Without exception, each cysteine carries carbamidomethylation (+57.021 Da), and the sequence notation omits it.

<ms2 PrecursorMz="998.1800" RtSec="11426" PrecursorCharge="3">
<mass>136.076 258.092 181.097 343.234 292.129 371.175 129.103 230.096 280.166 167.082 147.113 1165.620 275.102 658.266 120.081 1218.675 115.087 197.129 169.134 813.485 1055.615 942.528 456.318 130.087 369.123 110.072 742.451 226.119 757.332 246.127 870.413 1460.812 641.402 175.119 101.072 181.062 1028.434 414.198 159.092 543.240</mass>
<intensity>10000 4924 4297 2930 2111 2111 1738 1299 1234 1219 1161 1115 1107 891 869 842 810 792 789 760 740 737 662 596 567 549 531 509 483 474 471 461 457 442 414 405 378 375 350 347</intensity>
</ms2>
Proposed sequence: YQPCLPSTQEDVINKYLEATGQLPVK with an M+1 precursor
Assignment confidence: fairly confident, 90%
Other candidates: -
Modified residues: only the fixed ones
Formula: C133H211N33O43S
Calculated mass: 2990.5059 Da
From protein: Elongation factor G, mitochondrial (GFM1, Q96RP9)
Location: 720-745
Order not fixed by the main ion series: Y1-Q2, P3-L5, P6-I13, N14-K15, G21-Q22, P24-V25
Ions assigned:
147.113  y1
343.234  y3
456.318  y4
641.402  y6
742.451  y7
813.485  y8
942.528  y9
1055.615  y10
1218.675  y11
1460.812  y13
1165.620  y21^2+
292.129  b2
129.103  y1-18
130.087  y1-17
275.102  b2-17
371.175  b3-18
169.134  int. PV-28
197.129  int. PV
226.119  int. QP
230.096  int. PC-28
258.092  int. PC
414.198  int. PSTQ
543.240  int. PSTQE
658.266  int. PSTQED
101.072  imm Q
136.076  imm Y

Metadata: Organism: Homo sapiens. Recorded for this sample: strain: ZR-75-1; material: cultured breast cancer cells; health: breast carcinoma cell line; method: label-free LC-MS/MS, Q Exactive. Proteins were digested with trypsin. MS2 fragmentation method: HCD.